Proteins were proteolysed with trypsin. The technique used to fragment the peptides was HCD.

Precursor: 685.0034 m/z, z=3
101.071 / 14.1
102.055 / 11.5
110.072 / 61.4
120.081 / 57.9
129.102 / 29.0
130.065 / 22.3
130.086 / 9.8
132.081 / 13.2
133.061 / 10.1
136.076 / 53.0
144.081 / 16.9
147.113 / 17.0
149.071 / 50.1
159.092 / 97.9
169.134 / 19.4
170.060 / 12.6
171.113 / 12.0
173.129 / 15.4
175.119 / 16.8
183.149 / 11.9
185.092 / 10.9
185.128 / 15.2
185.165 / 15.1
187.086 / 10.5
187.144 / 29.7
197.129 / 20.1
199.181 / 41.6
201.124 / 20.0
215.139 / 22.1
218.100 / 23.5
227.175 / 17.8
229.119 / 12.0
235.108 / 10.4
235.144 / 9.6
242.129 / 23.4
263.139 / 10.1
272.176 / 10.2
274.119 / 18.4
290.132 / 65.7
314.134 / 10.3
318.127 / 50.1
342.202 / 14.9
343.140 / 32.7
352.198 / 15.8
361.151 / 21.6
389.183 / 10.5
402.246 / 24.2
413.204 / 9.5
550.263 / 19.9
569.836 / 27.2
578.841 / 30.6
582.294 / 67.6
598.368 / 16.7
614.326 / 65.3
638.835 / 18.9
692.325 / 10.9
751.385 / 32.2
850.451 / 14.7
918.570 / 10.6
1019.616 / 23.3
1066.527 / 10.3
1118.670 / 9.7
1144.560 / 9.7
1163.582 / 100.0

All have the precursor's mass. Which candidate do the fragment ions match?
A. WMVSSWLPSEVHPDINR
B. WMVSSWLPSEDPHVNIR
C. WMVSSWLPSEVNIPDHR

A, that is, WMVSSWLPSEVHPDINR.

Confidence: high
Annotated peaks: 102.055 (imm. E) | 110.072 (imm. H) | 159.092 (imm. W) | 175.119 (y1) | 290.132 (a2) | 314.134 (int PSE) | 318.127 (b2) | 343.140 (int SSW-H2O) | 361.151 (int SSW) | 402.246 (y3) | 413.204 (int PSEV) | 550.263 (int PSEVH) | 582.294 (y10^2) | 614.326 (y5) | 638.835 (y11^2) | 751.385 (y6) | 850.451 (y7) | 1066.527 (y9) | 1163.582 (y10)